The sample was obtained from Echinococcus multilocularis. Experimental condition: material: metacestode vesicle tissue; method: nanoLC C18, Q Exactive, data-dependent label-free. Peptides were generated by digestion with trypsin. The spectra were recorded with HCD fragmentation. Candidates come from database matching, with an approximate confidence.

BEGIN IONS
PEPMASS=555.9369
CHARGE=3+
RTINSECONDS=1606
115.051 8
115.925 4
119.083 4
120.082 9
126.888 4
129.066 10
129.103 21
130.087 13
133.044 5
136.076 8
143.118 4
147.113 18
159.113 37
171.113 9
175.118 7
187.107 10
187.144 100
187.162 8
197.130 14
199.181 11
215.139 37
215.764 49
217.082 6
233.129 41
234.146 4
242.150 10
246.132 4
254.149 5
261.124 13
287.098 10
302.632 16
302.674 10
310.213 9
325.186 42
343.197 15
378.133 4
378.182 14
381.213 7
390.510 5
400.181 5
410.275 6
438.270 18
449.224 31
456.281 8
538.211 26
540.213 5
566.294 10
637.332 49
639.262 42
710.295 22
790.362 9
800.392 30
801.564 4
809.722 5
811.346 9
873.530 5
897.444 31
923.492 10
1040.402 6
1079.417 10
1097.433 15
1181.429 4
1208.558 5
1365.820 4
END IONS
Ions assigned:
129.066,b2
129.103,y1-H2O
130.087,y1-NH3
133.044,immonium C(cam)
147.113,y1
242.150,b3
287.098,internal GGGD
325.186,b4-H2O
343.197,b4
378.182,y3
438.270,b5-H2O
456.281,b5
538.211,y4
540.213,y11-H2O 2+
639.262,y5
710.295,y6
811.346,y7
1040.402,y10
1079.417,y11-H2O
1097.433,y11
Leading candidate: GAITIIGGGDTATC[Carbamidomethyl]C[Carbamidomethyl]AK (0.99)
Precursor error: +1.6 ppm
Matched intensity: 33%
Source protein: Phosphoglycerate kinase (EmuJ_001043100, A0A068YDR2)
Position in protein: 364-380
Measured neutral mass: 1664.789 Da
Order not shown by the fragments: G1-A2, G8-D10, C15-A16
Probably co-isolated: TLPYAGQFSK (2+, m/z 556.29): b2 215.139, y2 234.146, y3 381.213, y5 566.294, y6 637.332, y7 800.392, y8 897.444